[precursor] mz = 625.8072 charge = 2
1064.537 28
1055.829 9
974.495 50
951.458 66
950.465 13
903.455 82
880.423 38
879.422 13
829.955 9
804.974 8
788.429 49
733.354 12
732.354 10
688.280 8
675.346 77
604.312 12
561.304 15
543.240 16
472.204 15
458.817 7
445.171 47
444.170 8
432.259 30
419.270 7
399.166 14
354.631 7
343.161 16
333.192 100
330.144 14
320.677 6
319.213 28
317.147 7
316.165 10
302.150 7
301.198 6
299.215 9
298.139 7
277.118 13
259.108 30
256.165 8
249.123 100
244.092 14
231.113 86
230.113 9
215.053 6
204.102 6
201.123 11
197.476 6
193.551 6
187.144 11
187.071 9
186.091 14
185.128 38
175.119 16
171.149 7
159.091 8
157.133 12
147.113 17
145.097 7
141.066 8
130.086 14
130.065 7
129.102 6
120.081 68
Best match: EFADLNEVWK (almost certain)
Molecular formula: C58H83N13O18 | Intensity explained: 56% | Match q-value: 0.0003 | Protein: Chaperone protein ClpB (clpB, A0A2K8U632) | Position in protein: 455-464 | Species: Candidatus Thiodictyon | Residues whose order the peaks leave open: E1-F2
Fragment annotation: 147.11 (y1); 333.19 (y2); 432.26 (y3); 561.30 (y4); 675.35 (y5); 788.43 (y6); 903.46 (y7); 974.50 (y8); 277.12 (b2); 129.10 (y1-18); 130.09 (y1-17); 316.17 (y2-17); 259.11 (b2-18); 330.14 (b3-18); 445.17 (b4-18); 249.12 (a2); 187.07 (AD internal); 244.09 (NE internal); 343.16 (DLN internal); 472.20 (DLNE internal); 120.08 (F immonium); 159.09 (W immonium)

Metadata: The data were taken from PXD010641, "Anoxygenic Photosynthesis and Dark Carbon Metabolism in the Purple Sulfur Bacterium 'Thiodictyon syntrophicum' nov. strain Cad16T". Organism: Candidatus Thiodictyon syntrophicum str. Cad16. The proteins were cleaved with trypsin. Acquisition details: instrument Q Exactive, fragmentation HCD.